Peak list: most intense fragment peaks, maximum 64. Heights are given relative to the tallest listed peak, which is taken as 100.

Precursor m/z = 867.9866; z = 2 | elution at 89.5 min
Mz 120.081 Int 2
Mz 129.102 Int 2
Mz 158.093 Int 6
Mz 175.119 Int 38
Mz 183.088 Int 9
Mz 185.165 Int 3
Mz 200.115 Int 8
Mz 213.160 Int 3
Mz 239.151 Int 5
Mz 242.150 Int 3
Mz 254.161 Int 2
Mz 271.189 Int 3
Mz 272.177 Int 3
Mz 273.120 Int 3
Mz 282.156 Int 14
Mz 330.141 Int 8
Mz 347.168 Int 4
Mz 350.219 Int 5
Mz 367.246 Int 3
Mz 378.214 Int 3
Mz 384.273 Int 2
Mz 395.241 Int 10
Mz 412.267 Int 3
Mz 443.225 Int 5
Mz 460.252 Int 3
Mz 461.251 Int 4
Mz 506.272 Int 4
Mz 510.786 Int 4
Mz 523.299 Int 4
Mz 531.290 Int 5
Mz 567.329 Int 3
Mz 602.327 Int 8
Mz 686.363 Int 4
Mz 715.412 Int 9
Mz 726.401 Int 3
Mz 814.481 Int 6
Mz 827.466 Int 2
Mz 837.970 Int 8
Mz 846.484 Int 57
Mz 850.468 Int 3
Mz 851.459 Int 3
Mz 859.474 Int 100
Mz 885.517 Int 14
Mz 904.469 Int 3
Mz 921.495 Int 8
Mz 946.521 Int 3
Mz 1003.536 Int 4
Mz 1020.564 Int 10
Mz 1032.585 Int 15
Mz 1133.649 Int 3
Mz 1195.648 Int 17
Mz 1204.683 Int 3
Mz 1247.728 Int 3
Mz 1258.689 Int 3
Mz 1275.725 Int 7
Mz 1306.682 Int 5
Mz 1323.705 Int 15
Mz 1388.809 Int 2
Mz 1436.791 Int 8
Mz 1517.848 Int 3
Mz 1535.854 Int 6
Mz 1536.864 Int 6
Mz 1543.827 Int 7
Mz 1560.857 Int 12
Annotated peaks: y1 (175.119), y3 (347.168), y4 (460.252), y5 (531.290), y6 (602.327), y7 (715.412), y8 (814.481), y9 (885.517), y10 (1032.585), y11 (1195.648), y12 (1323.705), y13 (1436.791), y14 (1535.854), b1 (200.115), b3 (412.267), b7 (921.495), b7^2 (461.251), b8 (1020.564), b8^2 (510.786), b9 (1133.649), b9^2 (567.329), b10 (1204.683), b11 (1275.725), b12 (1388.809), b14 (1560.857), y1-NH3 (158.093), y2-NH3 (273.120), y3-NH3 (330.141), y4-NH3 (443.225), y12-NH3 (1306.682), y14-H2O (1517.848), b2-NH3 (282.156), b3-NH3 (395.241), b4-NH3 (523.299), b5-NH3 (686.363), b7-NH3 (904.469), b8-NH3 (1003.536), b11-NH3 (1258.689), b14-NH3 (1543.827), a2 (271.189), a3 (384.273), a11 (1247.728), prec-NH3^2 (859.474), int. VI-CO (185.165), int. VI (213.160), int. IQ (242.150), immonium F (120.081), y14 iso1 (1536.864)
Proposed peptides:
* [Carbamyl]-RVIQYFAVIAAIGDR - 0.99
PTMs: carbamylation on the N-terminus
Molecular formula: C79H127N23O21
Monoisotopic mass: 1733.9577 Da
Error: +0.6 ppm
Intensity explained: 79%
Backbone bonds with an ion: 13 of 14
Protein match: Myosin-7 (MYH7, P12883)
Protein's organism: Homo sapiens

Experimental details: Species sampled: Homo sapiens. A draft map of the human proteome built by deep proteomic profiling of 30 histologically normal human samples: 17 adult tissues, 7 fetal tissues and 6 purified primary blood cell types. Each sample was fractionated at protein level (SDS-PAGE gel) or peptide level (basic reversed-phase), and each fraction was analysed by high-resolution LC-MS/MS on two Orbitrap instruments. Experimental condition: clinical group: histologically normal; time: fetal; material: heart; extract: basic reversed-phase peptide fractionation; method: basic reversed-phase fractionation, LTQ Orbitrap Elite; fraction: 02. Peptides were generated by digestion with trypsin. The technique used to fragment the peptides was HCD.